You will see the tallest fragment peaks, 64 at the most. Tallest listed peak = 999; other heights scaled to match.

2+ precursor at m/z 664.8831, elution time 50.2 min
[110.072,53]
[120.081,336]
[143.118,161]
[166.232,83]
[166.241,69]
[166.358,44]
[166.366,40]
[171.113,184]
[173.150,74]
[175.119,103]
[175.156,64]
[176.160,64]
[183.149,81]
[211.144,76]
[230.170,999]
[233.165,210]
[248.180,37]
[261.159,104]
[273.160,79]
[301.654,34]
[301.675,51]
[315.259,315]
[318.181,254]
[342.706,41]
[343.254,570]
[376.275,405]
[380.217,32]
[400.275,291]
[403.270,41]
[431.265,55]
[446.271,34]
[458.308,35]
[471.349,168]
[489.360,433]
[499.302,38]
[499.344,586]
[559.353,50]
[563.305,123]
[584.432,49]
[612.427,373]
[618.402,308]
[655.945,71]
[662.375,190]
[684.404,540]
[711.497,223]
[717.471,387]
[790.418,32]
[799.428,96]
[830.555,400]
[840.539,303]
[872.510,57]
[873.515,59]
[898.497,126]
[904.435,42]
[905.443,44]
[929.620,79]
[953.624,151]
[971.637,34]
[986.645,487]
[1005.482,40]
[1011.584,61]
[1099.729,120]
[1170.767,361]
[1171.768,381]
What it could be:
1. AVFIVDPEGILR 99%
Modifications: none | Chemical formula: C62H101N15O17 | Calculated mass: 1327.7500 Da | Precursor mass error: +1.2 ppm | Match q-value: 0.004 | Organism: Oceanidesulfovibrio marinus | Residues the ladder does not order: A1-V2, P7-E8, G9-L11
Interpreted peaks: 175.119 [y1 +R] | 458.308 [y4 +GIL] | 684.404 [y6 +PE] | 342.706 [y6(2+)] | 799.428 [y7 +D] | 898.497 [y8 +V] | 1011.584 [y9 +I] | 171.113 [b2 +AV] | 318.181 [b3 +F] | 431.265 [b4 +I] | 143.118 [a2] | 403.270 [a4] | 120.081 [F immonium]

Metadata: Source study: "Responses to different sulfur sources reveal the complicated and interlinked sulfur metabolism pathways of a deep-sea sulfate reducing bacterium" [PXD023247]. Sample species: Oceanidesulfovibrio marinus. Protein digestion was performed with trypsin. Spectra were recorded on Q Exactive Plus using HCD fragmentation.